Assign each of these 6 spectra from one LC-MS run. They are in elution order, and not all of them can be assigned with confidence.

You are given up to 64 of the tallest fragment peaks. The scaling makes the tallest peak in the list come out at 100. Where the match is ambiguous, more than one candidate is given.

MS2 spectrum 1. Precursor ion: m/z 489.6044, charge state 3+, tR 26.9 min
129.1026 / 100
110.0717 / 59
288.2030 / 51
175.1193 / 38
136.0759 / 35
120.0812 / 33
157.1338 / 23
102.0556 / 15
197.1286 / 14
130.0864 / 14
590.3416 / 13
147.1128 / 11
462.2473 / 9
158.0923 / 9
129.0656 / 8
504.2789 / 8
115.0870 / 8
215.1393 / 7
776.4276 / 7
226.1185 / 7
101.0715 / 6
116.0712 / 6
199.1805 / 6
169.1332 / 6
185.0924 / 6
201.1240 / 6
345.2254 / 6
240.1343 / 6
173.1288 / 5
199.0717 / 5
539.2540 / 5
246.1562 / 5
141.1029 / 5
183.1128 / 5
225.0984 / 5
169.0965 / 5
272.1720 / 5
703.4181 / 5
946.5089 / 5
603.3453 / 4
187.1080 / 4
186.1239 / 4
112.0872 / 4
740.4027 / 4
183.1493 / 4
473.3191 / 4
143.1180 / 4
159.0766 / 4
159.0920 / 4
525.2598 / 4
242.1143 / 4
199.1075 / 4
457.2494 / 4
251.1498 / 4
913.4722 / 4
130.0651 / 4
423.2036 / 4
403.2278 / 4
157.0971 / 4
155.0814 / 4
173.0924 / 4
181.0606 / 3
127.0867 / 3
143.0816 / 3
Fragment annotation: 102.0556 = immonium E, 110.0717 = immonium H, 112.0872 = immonium R-NH3, 157.1338 = a2, 158.0923 = y1-NH3, 175.1193 = y1, 288.2030 = y2, 403.2278 = y3, 504.2789 = y4, 603.3453 = y5, 740.4027 = y6, 946.5089 = b9-NH3
Best match: AIKELGDHVTN[Deamidated]LR
Est. probability: 0.99
Source protein: Ferritin heavy chain (FTH1, P02794)

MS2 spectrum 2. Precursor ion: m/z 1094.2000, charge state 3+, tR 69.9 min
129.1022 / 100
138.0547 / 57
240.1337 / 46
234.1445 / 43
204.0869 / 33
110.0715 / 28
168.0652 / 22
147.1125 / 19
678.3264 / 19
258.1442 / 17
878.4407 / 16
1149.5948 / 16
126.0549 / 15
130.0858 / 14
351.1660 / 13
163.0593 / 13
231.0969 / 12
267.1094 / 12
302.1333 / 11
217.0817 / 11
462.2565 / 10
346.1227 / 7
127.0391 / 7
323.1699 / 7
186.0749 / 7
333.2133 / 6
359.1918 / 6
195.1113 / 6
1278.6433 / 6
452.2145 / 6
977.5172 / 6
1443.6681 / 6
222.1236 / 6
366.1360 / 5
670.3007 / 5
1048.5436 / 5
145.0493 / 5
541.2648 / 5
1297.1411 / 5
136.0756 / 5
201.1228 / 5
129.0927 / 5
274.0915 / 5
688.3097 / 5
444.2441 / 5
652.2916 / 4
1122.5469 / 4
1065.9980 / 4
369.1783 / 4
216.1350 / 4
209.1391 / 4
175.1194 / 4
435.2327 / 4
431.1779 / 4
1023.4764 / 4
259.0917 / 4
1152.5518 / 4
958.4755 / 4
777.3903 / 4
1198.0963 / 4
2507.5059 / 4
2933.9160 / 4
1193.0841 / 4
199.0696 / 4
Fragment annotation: 110.0715 = immonium H, 129.1022 = y1-H2O, 130.0858 = y1-NH3, 147.1125 = y1, 199.0696 = internal SE-H2O, 201.1228 = internal VT, 216.1350 = y2-H2O, 217.0817 = internal SE, 231.0969 = internal TE, 234.1445 = y2, 240.1337 = b2-H2O, 258.1442 = b2, 259.0917 = internal EE, 267.1094 = internal EH, 302.1333 = internal TEA, 333.2133 = y3, 346.1227 = internal SEE, 359.1918 = b3, 431.1779 = internal TEAE, 435.2327 = internal PTHV, 444.2441 = y4-H2O, 462.2565 = y4, 541.2648 = b5-H2O, 670.3007 = b6-H2O, 678.3264 = y6, 688.3097 = b6, 777.3903 = y7, 878.4407 = y8, 977.5172 = y9, 1023.4764 = b9, 1048.5436 = y10, 1065.9980 = b18++, 1122.5469 = b10, 1149.5948 = y11, 1193.0841 = b21-NH3++, 1278.6433 = y12
Best match: EKTEAEPTHVNEEKLEHETAVTVSEEVSK selected as M+1
Est. probability: 0.60
Not ruled out: EKTEAEPTHVN[Deamidated]EEKLEHETAVTVSEEVSK (confidence 0.30)
Source protein: A-kinase anchor protein 12 (AKAP12, Q02952)

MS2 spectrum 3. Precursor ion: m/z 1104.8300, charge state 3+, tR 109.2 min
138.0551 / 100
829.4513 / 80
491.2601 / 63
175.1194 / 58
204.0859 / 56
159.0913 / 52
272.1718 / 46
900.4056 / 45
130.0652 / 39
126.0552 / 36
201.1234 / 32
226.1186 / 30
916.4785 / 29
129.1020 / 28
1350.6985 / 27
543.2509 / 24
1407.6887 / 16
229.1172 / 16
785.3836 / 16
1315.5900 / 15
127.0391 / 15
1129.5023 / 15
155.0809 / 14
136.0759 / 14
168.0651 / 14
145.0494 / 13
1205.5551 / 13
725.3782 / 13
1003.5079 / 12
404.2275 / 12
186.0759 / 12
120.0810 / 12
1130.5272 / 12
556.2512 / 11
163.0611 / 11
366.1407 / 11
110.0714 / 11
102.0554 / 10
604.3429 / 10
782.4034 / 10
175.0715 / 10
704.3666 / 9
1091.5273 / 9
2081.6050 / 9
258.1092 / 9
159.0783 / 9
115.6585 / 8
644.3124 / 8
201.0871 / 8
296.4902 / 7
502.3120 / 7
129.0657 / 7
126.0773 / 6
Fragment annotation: 102.0554 = immonium E, 159.0913 = immonium W, 175.1194 = y1, 404.2275 = y4, 491.2601 = y5, 543.2509 = b4, 556.2512 = b10-H2O++, 604.3429 = y6, 785.3836 = b6, 829.4513 = y8, 900.4056 = b7, 916.4785 = y9, 1003.5079 = y10, 1129.5023 = b10, 1205.5551 = y12, 1315.5900 = b11
Best match: RQEELEN[Deamidated]GTAWSLSSESSDDSSSPQLSGTAR
Est. probability: 0.90
Source protein: Rho family-interacting cell polarization regulator 1 (RIPOR1, Q6ZS17)

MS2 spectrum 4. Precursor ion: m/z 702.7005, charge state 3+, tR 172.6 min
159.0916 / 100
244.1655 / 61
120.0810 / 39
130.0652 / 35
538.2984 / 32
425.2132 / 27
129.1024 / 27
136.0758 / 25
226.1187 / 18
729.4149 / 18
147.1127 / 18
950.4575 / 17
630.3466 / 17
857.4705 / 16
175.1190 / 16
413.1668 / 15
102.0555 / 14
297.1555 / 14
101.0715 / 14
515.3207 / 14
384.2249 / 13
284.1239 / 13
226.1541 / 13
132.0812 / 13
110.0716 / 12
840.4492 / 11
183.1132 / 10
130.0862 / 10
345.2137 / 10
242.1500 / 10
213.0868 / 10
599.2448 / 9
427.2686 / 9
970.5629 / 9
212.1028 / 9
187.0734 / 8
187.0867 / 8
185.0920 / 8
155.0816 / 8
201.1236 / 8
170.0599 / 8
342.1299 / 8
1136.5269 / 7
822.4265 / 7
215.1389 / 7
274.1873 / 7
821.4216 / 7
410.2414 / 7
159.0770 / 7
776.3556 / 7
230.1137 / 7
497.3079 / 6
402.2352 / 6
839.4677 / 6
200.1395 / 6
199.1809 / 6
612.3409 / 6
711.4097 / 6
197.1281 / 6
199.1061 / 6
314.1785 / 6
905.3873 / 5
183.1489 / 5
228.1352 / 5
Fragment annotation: 101.0715 = immonium Q, 102.0555 = immonium E, 129.1024 = y1-H2O, 130.0862 = y1-NH3, 147.1127 = y1, 155.0816 = internal PG, 159.0770 = internal GT, 159.0916 = immonium W, 183.1489 = a2, 187.0734 = internal GE, 199.1061 = internal TP, 200.1395 = internal QV-CO, 226.1187 = internal PQ, 226.1541 = y2-H2O, 228.1352 = internal QV, 242.1500 = internal LQ, 244.1655 = y2, 284.1239 = internal PGE, 297.1555 = internal PQA, 345.2137 = y3, 384.2249 = y4-H2O, 402.2352 = y4, 410.2414 = b4, 413.1668 = internal PGEE, 425.2132 = internal PQAQ, 497.3079 = y5-H2O, 515.3207 = y5, 538.2984 = b5, 599.2448 = internal PGEEW, 612.3409 = y6-H2O, 630.3466 = y6, 711.4097 = y7-H2O, 729.4149 = y7, 821.4216 = b8, 822.4265 = b8 iso1, 839.4677 = y8-H2O, 840.4492 = y8-NH3, 857.4705 = y8, 950.4575 = b9, 970.5629 = y9, 1136.5269 = b10
Best match: IPQAQPGEEWLQVDLGTPK
Est. probability: 0.99
Source protein: Neuropilin-2 (NRP2, O60462)

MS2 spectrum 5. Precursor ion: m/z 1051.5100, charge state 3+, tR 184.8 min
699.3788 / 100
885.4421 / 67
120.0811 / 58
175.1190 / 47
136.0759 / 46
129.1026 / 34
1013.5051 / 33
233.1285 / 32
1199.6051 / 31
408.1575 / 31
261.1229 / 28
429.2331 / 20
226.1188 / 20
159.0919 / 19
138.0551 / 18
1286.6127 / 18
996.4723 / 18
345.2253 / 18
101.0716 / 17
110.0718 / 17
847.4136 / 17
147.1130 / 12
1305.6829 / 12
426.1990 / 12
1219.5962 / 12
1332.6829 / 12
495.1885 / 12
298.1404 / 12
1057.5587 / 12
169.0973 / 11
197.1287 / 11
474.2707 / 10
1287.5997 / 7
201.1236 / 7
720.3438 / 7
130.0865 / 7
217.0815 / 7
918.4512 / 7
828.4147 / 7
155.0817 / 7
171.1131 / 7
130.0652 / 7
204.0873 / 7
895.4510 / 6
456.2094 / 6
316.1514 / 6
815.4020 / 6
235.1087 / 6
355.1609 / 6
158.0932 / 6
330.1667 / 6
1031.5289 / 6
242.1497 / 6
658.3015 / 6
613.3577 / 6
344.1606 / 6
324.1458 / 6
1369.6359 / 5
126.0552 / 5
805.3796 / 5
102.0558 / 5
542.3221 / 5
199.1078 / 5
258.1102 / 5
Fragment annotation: 101.0716 = immonium Q, 102.0558 = immonium E, 120.0811 = immonium F, 136.0759 = immonium Y, 158.0932 = y1-NH3, 159.0919 = immonium W, 169.0973 = b2-H2O, 171.1131 = internal AV, 175.1190 = y1, 217.0815 = internal SE, 226.1188 = internal PQ, 233.1285 = internal PY-CO, 258.1102 = internal QE, 261.1229 = internal PY, 298.1404 = b3-H2O, 316.1514 = b3, 330.1667 = internal SEL, 345.2253 = y3, 355.1609 = internal EPQ, 408.1575 = internal PYM[Oxidation], 426.1990 = internal PQEA, 429.2331 = b4, 474.2707 = y4, 495.1885 = internal PYM[Oxidation]S, 542.3221 = b5, 613.3577 = b6, 699.3788 = y6, 828.4147 = y7, 885.4421 = y8, 996.4723 = y9-NH3, 1013.5051 = y9, 1199.6051 = b11, 1286.6127 = y11
Best match: VSELIAKEDVDFLPYM[Oxidation]SWQGEPQEAVR
Est. probability: 0.99
Source protein: Protein mono-ADP-ribosyltransferase PARP4 (PARP4, Q9UKK3)

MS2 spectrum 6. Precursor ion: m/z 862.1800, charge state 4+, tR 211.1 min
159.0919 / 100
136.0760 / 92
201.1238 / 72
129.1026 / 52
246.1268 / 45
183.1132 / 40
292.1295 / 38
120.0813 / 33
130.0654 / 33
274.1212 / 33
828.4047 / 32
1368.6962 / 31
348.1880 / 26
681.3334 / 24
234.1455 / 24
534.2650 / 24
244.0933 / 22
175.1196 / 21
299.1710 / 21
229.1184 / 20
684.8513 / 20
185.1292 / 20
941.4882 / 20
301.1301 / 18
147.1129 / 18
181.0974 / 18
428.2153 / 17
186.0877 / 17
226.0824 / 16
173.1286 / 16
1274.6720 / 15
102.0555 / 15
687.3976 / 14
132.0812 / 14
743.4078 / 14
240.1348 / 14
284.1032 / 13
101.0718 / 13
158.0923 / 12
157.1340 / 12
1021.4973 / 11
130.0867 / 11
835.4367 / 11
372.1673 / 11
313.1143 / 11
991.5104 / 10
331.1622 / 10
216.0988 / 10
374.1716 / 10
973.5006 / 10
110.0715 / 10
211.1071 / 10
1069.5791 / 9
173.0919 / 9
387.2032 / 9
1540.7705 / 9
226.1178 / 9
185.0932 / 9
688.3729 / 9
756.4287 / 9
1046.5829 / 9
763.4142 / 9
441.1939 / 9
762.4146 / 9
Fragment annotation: 101.0718 = immonium Q, 102.0555 = a1, 120.0813 = immonium F, 129.1026 = y1-H2O, 130.0867 = y1-NH3, 136.0760 = immonium Y, 147.1129 = y1, 157.1340 = internal AL-CO, 158.0923 = internal NA-CO, 159.0919 = immonium W, 173.0919 = internal AT, 185.0932 = internal PS, 185.1292 = internal AL, 186.0877 = internal NA, 201.1238 = a2, 211.1071 = b2-H2O, 229.1184 = b2, 234.1455 = y2, 274.1212 = internal SW, 292.1295 = internal YQ, 299.1710 = internal NAL, 301.1301 = internal WN, 331.1622 = y3-NH3, 348.1880 = y3, 372.1673 = internal WNA, 374.1716 = b3-H2O, 428.2153 = internal PSDK, 534.2650 = y4, 681.3334 = y5, 684.8513 = y11++, 743.4078 = b6-H2O, 828.4047 = y6, 941.4882 = y7, 973.5006 = b8-H2O, 991.5104 = b8, 1069.5791 = y8, 1368.6962 = y11, 1540.7705 = y13
Best match: EVYQKIETVN[Deamidated]ESWNALATPSDKLFFWNSK
Est. probability: 0.50
Not ruled out: EVYQKIETVNESWN[Deamidated]ALATPSDKLFFWNSK (confidence 0.35)
Source protein: Cytoplasmic aconitate hydratase (ACO1, P21399)

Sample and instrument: Sample origin: Homo sapiens. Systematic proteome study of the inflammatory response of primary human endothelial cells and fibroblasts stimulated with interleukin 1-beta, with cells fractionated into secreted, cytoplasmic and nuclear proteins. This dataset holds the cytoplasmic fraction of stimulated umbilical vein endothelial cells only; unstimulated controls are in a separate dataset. Sample details: strain: HUVEC (primary human umbilical vein endothelial cells); material: endothelial cells; treatment: interleukin 1-beta; extract: cytoplasmic fraction; method: Q Exactive, data-dependent acquisition, label-free. The protease used was trypsin. The technique used to fragment the peptides was HCD.